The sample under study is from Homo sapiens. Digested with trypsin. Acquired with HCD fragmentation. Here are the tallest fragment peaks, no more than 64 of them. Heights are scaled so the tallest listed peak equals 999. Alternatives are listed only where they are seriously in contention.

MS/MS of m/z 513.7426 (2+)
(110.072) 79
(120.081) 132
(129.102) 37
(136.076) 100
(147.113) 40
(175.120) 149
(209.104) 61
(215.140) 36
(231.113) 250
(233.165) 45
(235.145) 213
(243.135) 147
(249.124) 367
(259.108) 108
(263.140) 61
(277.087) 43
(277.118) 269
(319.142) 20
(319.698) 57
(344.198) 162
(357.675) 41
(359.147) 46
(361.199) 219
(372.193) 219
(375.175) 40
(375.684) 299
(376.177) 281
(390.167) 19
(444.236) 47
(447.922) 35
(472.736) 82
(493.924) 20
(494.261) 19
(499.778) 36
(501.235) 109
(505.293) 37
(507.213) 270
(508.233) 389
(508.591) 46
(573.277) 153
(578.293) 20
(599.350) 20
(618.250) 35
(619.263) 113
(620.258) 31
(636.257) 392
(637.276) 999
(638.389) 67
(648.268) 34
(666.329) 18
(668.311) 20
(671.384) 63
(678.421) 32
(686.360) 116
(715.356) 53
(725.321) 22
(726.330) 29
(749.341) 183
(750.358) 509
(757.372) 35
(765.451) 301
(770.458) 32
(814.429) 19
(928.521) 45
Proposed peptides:
1. EFIEM[Oxidation]WR | firm, 99%
Calculated mass: 1025.4641 Da | Error: +6.4 ppm | Bond coverage: 5 of 6 | Taxon: Homo sapiens
Peak identities: 637.28 is y4 | 750.36 is y5 | 508.23 is y3 | 249.12 is a2 | 375.68 is y5++ | 277.12 is b2 | 372.19 is b3-H2O | 361.20 is y2 | 573.28 is y4-CH4SO | 175.12 is y1 | 243.14 is internal-IE | 120.08 is immonium F | 686.36 is y5-CH4SO | 619.26 is y4-H2O | 501.24 is b4-H2O | 259.11 is b2-H2O | 444.24 is y3-CH4SO | 277.09 is internal-EM[Oxidation] | 215.14 is internal-IE-CO | 648.27 is b5-H2O | 319.14 is y4++ | 390.17 is internal-IEM[Oxidation]